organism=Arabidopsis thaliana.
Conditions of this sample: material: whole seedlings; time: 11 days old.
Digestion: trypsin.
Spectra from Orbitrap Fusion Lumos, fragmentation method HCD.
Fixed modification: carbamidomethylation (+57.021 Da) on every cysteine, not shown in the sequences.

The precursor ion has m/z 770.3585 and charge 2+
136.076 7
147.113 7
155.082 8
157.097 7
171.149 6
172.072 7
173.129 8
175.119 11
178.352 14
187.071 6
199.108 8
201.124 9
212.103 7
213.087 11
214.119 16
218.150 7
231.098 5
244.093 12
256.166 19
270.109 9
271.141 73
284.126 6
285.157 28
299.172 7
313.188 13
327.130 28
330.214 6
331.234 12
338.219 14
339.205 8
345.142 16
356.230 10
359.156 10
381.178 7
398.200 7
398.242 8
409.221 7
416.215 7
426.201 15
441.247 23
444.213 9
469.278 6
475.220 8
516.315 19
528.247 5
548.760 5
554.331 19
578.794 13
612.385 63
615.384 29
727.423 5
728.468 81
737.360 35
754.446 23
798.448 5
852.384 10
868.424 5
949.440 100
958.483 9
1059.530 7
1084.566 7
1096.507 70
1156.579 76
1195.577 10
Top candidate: GGETVFPDAQEFSR
P(correct): 99%
Mods: none
Precursor error: +1.5 ppm
Share of listed intensity explained: 31%
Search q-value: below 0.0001
Neutral mass: 1538.702 Da
Order not shown by the fragments: G1-E3, A9-E11, F12-S13
Interpreted peaks:
m/z 175.119: y1 +R
m/z 409.221: y3 +FS
m/z 737.360: y6 +AQE
m/z 852.384: y7 +D
m/z 949.440: y8 +P
m/z 475.220: y8^2
m/z 1096.507: y9 +F
m/z 548.760: y9^2
m/z 1195.577: y10 +V
m/z 244.093: b3 +GGE
m/z 345.142: b4 +T
m/z 444.213: b5 +V
m/z 327.130: b4-H2O
m/z 426.201: b5-H2O
m/z 416.215: a5
m/z 284.126: internal PDA